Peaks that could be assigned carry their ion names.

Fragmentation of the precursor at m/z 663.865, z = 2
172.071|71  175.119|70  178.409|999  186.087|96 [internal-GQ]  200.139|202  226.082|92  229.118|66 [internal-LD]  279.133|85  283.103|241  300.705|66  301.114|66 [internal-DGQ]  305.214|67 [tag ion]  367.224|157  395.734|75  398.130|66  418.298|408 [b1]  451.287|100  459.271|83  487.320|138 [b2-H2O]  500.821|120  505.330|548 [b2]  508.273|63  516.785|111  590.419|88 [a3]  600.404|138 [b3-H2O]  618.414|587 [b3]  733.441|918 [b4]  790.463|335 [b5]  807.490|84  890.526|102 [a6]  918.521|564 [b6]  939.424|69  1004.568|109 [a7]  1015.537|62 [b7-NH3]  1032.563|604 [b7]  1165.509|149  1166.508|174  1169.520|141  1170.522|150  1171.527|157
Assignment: [TMTpro]-LSLDGQNIY (almost certain)
PTMs: a TMTpro tag on the N-terminus | Molecular formula: C53[13C]7H96N12[15N]2O19 | Explained intensity: 58% | Species: Homo sapiens | Precursor neutral mass: 1325.715 Da | Termini: one end was not made by the enzyme

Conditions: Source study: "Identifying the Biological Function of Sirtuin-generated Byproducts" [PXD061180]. Organism(s): Homo sapiens. Experimental condition: strain: HCT116; material: cell lysate; extract: soluble fraction after 48-58 °C heat gradient; multiplexed treatments: water control, O-acetyl-ADP-ribose, ADP-ribose, nicotinamide, NAD, AMP (1 mM each). Cleaved with trypsin. Fragmentation by HCD; spectra measured on Orbitrap Fusion Lumos.